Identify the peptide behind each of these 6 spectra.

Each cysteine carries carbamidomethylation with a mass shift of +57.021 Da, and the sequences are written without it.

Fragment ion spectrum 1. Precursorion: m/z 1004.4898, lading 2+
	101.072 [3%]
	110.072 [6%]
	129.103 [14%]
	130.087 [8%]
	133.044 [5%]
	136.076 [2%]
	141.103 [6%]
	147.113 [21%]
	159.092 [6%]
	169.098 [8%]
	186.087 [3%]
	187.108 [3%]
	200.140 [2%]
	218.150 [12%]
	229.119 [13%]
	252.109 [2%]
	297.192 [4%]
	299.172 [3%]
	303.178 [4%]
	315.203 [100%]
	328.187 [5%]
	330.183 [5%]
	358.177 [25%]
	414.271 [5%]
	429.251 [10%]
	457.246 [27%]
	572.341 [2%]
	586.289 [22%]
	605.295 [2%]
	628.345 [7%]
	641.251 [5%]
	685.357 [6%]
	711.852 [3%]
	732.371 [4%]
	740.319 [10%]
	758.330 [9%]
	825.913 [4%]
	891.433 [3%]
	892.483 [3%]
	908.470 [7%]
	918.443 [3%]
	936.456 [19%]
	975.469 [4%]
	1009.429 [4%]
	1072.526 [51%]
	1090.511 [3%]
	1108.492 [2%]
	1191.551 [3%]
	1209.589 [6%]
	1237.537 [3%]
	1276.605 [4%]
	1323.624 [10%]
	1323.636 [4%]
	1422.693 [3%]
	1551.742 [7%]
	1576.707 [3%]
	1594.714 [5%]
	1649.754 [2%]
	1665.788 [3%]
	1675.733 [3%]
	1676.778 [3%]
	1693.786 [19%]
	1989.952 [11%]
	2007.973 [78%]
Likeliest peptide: (-17.03)-QFVVEVNHPGWCGTVPAK
ID confidence: 0.99
PTMs: cyclisation to pyroglutamate on the N-terminus
Molecular formula: C92H134N24O25S
Measured neutral mass: 2006.965 Da
Peak identities: 101.072 -> Q immonium; 110.072 -> H immonium; 129.103 -> y1-H2O; 130.087 -> y1-NH3; 133.044 -> C(cam) immonium; 141.103 -> internal-PA-CO; 147.113 -> y1; 159.092 -> W immonium; 169.098 -> internal-PA; 200.140 -> y2-H2O; 218.150 -> y2; 229.119 -> internal-VE; 252.109 -> internal-NH; 297.192 -> y3-H2O; 315.203 -> y3; 328.187 -> internal-VVE; 330.183 -> a3; 358.177 -> b3; 414.271 -> y4; 429.251 -> a4; 457.246 -> b4; 572.341 -> y6; 586.289 -> b5; 605.295 -> y11^2; 685.357 -> b6; 711.852 -> y13^2; 732.371 -> y7; 825.913 -> y15^2; 908.470 -> a8; 918.443 -> y8; 936.456 -> b8; 975.469 -> y9; 1072.526 -> y10; 1209.589 -> y11; 1276.605 -> b11; 1323.624 -> y12; 1422.693 -> y13; 1551.742 -> y14; 1576.707 -> b14-H2O; 1594.714 -> b14; 1665.788 -> a15; 1693.786 -> b15; 2007.973 -> prec

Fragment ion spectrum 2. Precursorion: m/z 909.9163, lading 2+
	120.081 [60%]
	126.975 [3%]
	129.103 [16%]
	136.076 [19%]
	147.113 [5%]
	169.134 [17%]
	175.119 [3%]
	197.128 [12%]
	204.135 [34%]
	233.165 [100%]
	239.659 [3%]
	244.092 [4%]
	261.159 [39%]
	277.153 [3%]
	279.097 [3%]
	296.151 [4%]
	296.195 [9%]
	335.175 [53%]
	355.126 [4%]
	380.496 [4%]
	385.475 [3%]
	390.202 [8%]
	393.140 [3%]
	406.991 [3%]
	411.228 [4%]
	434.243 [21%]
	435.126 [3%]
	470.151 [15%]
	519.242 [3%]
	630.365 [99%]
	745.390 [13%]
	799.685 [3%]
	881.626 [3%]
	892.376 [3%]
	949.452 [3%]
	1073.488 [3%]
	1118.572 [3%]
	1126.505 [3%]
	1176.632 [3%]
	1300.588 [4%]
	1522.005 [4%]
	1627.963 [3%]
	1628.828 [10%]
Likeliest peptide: FIEENDYYDPVVMGK
ID confidence: 0.99
PTMs: none
Molecular formula: C83H119N17O27S
Measured neutral mass: 1817.818 Da
Peak identities: 120.081 -> F immonium; 129.103 -> y1-H2O; 136.076 -> Y immonium; 147.113 -> y1; 169.134 -> internal-PV-CO; 197.128 -> internal-PV; 204.135 -> y2; 233.165 -> a2; 244.092 -> internal-EN; 261.159 -> b2; 279.097 -> internal-DY; 296.195 -> internal-PVV; 335.175 -> y3; 390.202 -> b3; 393.140 -> internal-NDY; 434.243 -> y4; 519.242 -> b4; 630.365 -> y6; 745.390 -> y7; 1300.588 -> y11

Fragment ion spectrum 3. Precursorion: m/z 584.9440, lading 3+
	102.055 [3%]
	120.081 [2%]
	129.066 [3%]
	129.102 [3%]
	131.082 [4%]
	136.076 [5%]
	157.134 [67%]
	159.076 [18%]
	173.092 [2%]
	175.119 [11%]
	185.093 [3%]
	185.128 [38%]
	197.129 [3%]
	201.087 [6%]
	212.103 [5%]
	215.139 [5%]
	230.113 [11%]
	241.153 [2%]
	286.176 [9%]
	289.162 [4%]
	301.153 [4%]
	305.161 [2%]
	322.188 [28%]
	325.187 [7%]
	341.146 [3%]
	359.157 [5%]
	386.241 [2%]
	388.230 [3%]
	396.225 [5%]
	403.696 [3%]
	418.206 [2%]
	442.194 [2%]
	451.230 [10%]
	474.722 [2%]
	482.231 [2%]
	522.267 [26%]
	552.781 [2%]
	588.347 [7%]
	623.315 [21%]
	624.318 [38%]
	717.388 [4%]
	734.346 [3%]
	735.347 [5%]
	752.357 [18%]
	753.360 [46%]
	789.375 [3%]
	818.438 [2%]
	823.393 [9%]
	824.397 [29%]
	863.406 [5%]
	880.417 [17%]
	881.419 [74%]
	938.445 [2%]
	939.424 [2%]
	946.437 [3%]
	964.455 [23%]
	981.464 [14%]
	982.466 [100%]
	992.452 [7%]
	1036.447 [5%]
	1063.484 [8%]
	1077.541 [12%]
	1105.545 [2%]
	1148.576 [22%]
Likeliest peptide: YHAALYASSEEIENR
ID confidence: 0.90
PTMs: none
Molecular formula: C76H113N21O27
Measured neutral mass: 1751.810 Da
Peak identities: 102.055 -> E immonium; 136.076 -> Y immonium; 175.119 -> y1; 289.162 -> y2; 418.206 -> y3; 789.375 -> y6; 946.437 -> b9-H2O; 964.455 -> b9

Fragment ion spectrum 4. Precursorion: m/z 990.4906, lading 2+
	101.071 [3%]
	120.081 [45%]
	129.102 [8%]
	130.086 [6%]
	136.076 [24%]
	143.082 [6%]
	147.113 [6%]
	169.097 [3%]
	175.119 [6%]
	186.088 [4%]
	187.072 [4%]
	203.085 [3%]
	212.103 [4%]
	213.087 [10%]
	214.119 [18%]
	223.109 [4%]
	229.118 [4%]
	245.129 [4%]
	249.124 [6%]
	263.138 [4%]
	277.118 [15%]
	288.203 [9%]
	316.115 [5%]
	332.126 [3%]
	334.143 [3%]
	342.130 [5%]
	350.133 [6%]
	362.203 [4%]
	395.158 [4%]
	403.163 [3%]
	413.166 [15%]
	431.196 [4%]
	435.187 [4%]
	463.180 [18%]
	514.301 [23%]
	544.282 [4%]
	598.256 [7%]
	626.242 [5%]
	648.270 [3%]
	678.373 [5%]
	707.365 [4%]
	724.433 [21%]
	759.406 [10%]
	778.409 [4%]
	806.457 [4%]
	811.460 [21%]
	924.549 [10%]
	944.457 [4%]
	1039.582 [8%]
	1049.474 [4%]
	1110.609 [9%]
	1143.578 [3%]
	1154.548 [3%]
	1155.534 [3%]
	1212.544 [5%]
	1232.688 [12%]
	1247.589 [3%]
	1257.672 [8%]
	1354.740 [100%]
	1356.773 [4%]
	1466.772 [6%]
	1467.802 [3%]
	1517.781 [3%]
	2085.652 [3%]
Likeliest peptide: FEGEYPFADLSPIPELR
ID confidence: 0.99
PTMs: none
Molecular formula: C93H134N20O28
Measured neutral mass: 1978.967 Da
Peak identities: 120.081 -> F immonium; 136.076 -> Y immonium; 175.119 -> y1; 187.072 -> internal-EG; 229.118 -> internal-DL; 245.129 -> internal-PF; 249.124 -> a2; 277.118 -> b2; 288.203 -> y2; 316.115 -> internal-EGE; 332.126 -> internal-GEY-H2O; 334.143 -> b3; 350.133 -> internal-GEY; 435.187 -> a4; 463.180 -> b4; 514.301 -> y4; 626.242 -> b5; 724.433 -> y6; 759.406 -> y13^2; 811.460 -> y7; 924.549 -> y8; 1039.582 -> y9; 1110.609 -> y10; 1257.672 -> y11; 1354.740 -> y12; 1517.781 -> y13

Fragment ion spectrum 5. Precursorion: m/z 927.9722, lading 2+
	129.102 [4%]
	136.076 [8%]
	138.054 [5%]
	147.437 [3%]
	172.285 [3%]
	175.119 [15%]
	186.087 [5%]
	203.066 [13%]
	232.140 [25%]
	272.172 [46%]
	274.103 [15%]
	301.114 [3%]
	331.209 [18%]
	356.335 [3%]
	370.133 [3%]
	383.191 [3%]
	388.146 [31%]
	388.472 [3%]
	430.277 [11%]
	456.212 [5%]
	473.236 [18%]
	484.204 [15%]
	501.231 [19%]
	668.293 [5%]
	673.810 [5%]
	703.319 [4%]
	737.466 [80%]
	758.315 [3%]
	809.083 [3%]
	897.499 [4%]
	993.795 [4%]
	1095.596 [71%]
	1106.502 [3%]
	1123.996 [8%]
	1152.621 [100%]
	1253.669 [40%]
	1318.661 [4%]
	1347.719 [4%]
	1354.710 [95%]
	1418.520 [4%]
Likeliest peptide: SDANITTGPTCPPIVVGR
ID confidence: 0.99
PTMs: only the fixed ones
Molecular formula: C78H131N23O27S
Measured neutral mass: 1853.930 Da
Peak identities: 175.119 -> y1; 186.087 -> internal-AN; 203.066 -> b2; 232.140 -> y2; 274.103 -> b3; 301.114 -> internal-DAN; 331.209 -> y3; 370.133 -> b4-H2O; 388.146 -> b4; 430.277 -> y4; 473.236 -> a5; 484.204 -> b5-NH3; 501.231 -> b5; 703.319 -> b7; 737.466 -> y7; 897.499 -> y8; 1095.596 -> y10; 1152.621 -> y11; 1253.669 -> y12; 1354.710 -> y13

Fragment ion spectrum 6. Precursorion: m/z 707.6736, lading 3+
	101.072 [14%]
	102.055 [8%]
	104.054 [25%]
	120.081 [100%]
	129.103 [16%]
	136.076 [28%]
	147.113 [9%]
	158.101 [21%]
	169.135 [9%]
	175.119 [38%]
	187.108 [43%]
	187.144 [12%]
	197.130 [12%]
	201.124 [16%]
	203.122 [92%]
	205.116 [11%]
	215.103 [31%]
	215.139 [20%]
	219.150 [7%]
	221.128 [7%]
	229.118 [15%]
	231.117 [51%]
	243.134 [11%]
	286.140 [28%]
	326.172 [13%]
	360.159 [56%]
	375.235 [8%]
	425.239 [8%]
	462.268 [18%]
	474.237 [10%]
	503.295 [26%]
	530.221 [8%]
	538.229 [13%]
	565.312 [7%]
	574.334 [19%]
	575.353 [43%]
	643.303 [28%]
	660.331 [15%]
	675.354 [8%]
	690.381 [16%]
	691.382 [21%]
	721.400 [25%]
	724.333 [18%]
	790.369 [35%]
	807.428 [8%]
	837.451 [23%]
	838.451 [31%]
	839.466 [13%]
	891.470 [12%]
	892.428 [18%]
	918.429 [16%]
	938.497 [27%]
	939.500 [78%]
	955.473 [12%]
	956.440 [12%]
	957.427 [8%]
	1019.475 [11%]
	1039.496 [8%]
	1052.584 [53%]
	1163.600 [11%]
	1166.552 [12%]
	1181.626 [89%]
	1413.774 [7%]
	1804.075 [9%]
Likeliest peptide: RDEELFQTFSM(+15.99)FAGASLR
ID confidence: 0.99
PTMs: oxidation on M11
Molecular formula: C93H141N25O30S
Measured neutral mass: 2119.999 Da
Peak identities: 101.072 -> Q immonium; 102.055 -> E immonium; 104.054 -> M immonium; 120.081 -> F immonium; 175.119 -> y1; 375.235 -> y3; 503.295 -> y5; 530.221 -> b4; 574.334 -> y6; 643.303 -> b5; 721.400 -> y7; 790.369 -> b6; 891.470 -> y9-CH4SO; 918.429 -> b7; 955.473 -> y9; 1019.475 -> b8; 1166.552 -> b9

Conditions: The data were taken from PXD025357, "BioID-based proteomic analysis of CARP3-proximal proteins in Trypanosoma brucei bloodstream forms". The sample originates from Trypanosoma brucei. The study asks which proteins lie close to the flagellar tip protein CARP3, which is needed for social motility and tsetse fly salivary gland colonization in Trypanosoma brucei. The digest was prepared with trypsin. Instrument of acquisition: Q Exactive. Note that fragments of known charge are reported as if singly charged.